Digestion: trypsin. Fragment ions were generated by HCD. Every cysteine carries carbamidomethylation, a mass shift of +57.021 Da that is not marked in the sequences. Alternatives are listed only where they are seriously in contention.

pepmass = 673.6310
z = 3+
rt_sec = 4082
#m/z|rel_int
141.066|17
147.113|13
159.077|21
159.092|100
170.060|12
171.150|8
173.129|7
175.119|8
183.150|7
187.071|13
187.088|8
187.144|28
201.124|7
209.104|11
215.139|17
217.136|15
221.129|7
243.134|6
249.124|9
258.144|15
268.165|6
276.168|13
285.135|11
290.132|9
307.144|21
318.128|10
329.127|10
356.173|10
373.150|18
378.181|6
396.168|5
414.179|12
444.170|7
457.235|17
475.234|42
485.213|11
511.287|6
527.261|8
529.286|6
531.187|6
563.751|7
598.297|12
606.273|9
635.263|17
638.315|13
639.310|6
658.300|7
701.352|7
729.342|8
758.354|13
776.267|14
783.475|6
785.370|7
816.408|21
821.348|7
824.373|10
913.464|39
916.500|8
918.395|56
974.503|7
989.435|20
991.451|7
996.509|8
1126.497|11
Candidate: GEWMIEFHAPWCPACK
Estimated confidence: 0.99
Modified residues: only the fixed ones; Chemical formula: C92H127N23O23S3; Theoretical neutral mass: 2017.8637 Da; Matched intensity: 56%; Measured neutral mass: 2017.871 Da
Labelled peaks:
  147.113 y1
  159.077 a2
  159.092 immonium W
  187.071 b2
  209.104 int HA
  215.139 int IE-CO
  243.134 int IE
  285.135 int FH
  290.132 int WM-CO
  307.144 y2
  318.128 int WM
  329.127 int CPA
  356.173 int FHA
  373.150 b3
  378.181 y3
  396.168 int EFH-H2O
  414.179 int EFH
  444.170 int PWC
  475.234 y4
  485.213 int EFHA
  527.261 int IEFH
  563.751 y9++
  635.263 y5
  758.354 y12++
  821.348 y6
  918.395 y7
  989.435 y8
  1126.497 y9